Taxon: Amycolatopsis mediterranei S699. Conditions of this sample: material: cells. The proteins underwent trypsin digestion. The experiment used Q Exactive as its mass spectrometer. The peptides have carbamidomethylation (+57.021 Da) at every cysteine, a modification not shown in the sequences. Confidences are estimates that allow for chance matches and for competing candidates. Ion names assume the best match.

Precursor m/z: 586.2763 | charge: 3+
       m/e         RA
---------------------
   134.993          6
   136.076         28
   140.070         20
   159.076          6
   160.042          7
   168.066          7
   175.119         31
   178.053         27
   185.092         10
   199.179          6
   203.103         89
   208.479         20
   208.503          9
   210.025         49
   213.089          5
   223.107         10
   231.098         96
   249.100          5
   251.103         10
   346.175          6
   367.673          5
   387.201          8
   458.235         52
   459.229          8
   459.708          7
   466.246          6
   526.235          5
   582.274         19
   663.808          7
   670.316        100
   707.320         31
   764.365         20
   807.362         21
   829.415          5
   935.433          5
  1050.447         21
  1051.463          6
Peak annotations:
175.119	y1
387.201	y3
458.235	y4
670.316	y6
807.362	y7
935.433	y8
1050.447	y9
582.274	y10 2+
663.808	y11 2+
707.320	y12 2+
231.098	b2
459.708	y8-NH3 2+
213.089	b2-H2O
203.103	a2
223.107	int. SY-CO
251.103	int. SY
136.076	Imm-Y
Proposed sequence: TELSYLDQHPDAPDR, probability 0.99
Modified residues: none
Molecular formula: C75H113N21O28
Monoisotopic mass: 1755.8064 Da
Intensity explained: 70%
Bonds covered: 11 of 14
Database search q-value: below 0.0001
Protein: biotin carboxylase (RAM_21220, A0A9R0NY31)
Protein positions: 899-913
Neutral mass: 1755.807 Da
Order not fixed by the main ion series: T1-E2, P10-D11, P13-D14